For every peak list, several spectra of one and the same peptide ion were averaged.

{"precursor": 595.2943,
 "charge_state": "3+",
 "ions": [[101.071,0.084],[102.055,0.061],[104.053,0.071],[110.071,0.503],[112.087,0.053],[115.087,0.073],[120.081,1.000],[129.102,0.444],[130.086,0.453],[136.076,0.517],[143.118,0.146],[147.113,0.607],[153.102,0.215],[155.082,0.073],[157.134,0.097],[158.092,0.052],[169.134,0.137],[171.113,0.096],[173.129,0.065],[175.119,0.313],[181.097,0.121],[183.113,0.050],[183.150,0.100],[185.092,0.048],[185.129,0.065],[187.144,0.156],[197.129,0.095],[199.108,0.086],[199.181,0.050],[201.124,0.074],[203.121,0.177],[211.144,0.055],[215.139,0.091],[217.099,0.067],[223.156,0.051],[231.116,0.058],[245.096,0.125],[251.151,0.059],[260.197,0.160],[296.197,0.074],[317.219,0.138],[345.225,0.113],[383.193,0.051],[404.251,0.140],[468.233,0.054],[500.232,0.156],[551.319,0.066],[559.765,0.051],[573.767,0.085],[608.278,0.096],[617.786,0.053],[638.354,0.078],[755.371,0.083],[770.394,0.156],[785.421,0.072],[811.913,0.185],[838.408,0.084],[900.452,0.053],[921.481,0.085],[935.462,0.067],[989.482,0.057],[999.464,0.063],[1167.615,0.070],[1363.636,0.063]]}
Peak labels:
147.11 → y1 +K
260.20 → y2 +L
317.22 → y3 +G
404.25 → y4 +S
551.32 → y5 +F
638.35 → y6 +S
785.42 → y7 +F
900.45 → y8 +D
1167.62 → y11 +PGL
770.39 → y14^2 +TDR
245.10 → b2 +PM[Oxidation]
999.46 → b9
500.23 → b9^2
573.77 → b10^2 +F
129.10 → y1-18
130.09 → y1-17
181.10 → b2-64
935.46 → b9-64
608.28 → b11-18^2
217.10 → a2
143.12 → int GL-28
155.08 → int PG
171.11 → int GL
383.19 → int PGLD
104.05 → Imm-M
112.09 → Imm-R-17
120.08 → Imm-F
ID: PM[Oxidation]TDRPGLDFSFSGLK (confident)
Mods: oxidation on M2
Formula: C79H122N20O25S
Share of listed intensity explained: 53%
Cleavages seen: 10 of 15
Species: Escherichia coli
Residues the ladder does not order: P1-M2, T3-R5, P6-L8

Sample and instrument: Species: Escherichia coli. Note that fragmentation was by HCD.